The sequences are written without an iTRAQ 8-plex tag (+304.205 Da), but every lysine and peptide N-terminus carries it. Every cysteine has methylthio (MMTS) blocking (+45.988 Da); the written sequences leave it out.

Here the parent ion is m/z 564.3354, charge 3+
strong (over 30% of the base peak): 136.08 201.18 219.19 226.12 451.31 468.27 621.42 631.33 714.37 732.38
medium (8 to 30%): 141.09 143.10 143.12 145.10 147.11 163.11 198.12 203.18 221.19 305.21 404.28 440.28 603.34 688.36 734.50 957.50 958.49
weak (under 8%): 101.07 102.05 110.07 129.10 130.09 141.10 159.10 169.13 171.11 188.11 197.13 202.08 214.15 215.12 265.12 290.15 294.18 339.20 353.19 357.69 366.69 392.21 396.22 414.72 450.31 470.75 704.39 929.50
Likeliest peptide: YYTPQLGIK - very high, 99%
Modified residues: only the fixed ones
Elemental formula: C66[13C]14H127N17[15N]2O20
Mass error: -4.2 ppm
Explained intensity: 67%
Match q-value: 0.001
Measured neutral mass: 1689.984 Da
Residues the ladder does not order: P4-Q5, G7-I8
Ion assignments:
451.31	y1
468.27	b1
226.12	int(PQ)
732.38	b3
136.08	Imm-Y
631.33	b2
621.42	y3
714.37	b3-H2O
734.50	y4
305.21	cleaved tag
957.50	b5
440.28	a1
603.34	a2
198.12	int(PQ-CO)
143.12	int(LG-CO)
929.50	a5
339.20	int(PQL)
101.07	Imm-Q
396.22	int(PQLG)
171.11	int(LG)
265.12	int(YT)

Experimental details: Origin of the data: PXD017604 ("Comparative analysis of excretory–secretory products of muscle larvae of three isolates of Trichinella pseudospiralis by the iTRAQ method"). Sample species: Trichinella pseudospiralis. Recorded for this sample: material: excretory-secretory products of muscle larvae; time: muscle larva stage; isolates mixed: USA, Australia, Russia (2 channels each). For digestion, trypsin was used. Instrument: Q Exactive.